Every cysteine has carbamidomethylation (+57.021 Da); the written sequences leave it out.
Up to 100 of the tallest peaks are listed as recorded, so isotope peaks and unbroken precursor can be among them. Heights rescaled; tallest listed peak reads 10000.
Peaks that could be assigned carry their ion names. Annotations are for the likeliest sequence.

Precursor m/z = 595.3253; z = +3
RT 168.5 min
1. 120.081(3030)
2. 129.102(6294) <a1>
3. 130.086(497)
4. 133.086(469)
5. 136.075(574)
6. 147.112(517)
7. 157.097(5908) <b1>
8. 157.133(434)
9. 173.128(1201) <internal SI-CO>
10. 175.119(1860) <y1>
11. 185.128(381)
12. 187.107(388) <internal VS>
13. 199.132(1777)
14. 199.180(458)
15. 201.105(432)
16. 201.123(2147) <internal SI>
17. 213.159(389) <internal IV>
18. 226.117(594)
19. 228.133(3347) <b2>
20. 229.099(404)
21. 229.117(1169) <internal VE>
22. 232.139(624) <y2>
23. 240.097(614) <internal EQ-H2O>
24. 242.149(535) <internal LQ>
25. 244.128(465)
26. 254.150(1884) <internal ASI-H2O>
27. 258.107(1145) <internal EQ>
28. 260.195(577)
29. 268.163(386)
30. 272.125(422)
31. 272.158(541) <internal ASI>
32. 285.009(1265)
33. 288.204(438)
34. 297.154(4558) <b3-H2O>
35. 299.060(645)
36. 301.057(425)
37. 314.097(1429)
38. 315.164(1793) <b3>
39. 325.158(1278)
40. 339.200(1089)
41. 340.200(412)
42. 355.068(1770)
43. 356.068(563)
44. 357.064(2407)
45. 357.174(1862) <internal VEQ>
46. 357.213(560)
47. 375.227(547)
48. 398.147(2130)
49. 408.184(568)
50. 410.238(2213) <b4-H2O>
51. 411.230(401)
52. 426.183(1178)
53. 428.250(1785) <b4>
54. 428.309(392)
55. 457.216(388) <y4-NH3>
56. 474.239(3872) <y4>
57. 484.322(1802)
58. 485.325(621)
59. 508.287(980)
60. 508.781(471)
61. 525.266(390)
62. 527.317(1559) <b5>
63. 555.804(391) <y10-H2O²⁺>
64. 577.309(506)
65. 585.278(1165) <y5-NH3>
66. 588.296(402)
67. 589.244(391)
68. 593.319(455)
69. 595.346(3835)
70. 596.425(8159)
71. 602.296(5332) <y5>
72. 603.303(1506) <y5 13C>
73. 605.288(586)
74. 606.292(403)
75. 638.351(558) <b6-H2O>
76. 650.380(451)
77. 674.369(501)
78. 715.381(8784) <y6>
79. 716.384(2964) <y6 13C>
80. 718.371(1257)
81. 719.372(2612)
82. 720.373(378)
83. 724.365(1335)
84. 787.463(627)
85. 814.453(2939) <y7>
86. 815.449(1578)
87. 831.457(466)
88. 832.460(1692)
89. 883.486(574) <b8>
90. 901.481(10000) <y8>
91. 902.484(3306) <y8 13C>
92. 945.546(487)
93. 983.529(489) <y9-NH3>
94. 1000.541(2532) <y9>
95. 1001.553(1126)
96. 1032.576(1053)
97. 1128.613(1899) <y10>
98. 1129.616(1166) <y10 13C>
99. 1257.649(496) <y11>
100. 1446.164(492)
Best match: (carb)-LASIVEQVSVLQNQGR (very strong, 99%)
Mods: carbamylation on the N-terminus | Calculated mass: 1782.9588 Da | Mass error: -2.7 ppm | Protein: Delta-1-pyrroline-5-carboxylate synthase (ALDH18A1, P54886) | Protein positions: 95-110 | Order not shown by the fragments: N13-Q14

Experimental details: Taxon: Homo sapiens. Experimental condition: run type: fraction series; strain: HEK293; material: cells; dose: 1 mg peptide; fraction: 01. Cleaved with trypsin. The peptide ions were fragmented by HCD.